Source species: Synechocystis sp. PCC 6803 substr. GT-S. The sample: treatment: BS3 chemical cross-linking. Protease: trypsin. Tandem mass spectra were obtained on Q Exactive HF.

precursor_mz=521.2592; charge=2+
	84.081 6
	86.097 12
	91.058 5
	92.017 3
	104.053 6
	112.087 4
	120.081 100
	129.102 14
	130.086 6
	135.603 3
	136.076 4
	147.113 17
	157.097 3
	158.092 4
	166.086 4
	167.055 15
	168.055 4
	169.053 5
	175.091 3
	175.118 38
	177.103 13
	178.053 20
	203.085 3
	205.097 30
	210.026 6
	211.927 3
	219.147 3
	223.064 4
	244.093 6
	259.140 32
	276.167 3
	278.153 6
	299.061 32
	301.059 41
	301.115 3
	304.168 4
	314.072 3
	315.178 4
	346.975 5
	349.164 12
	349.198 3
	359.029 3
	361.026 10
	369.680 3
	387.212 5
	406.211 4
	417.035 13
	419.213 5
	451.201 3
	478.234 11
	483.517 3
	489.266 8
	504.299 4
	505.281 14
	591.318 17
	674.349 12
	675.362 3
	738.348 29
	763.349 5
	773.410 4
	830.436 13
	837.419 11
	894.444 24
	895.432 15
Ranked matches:
* FGVM[Oxidation]IEAMK, confident, 99%
Molecular formula: C46H76N10O13S2
Calculated mass: 1040.5035 Da
Precursor error: +0.4 ppm
Explained intensity: 47%
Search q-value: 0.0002
Observed mass: 1040.504 Da
Stretches of unproven order: E6-A7
Marked peaks:
120.081,F immonium
205.097,b2
738.348,y6
894.444,y8
591.318,y5
147.113,y1
129.102,y1-H2O
177.103,a2
86.097,L/I immonium
478.234,y4
837.419,y7
104.053,M immonium
84.081,K-NH3 immonium
278.153,y2
130.086,y1-NH3
419.213,y7++
304.168,b3
451.201,b4
175.091,internal AM-CO
276.167,a3
157.097,internal GV
369.680,y6++
203.085,internal AM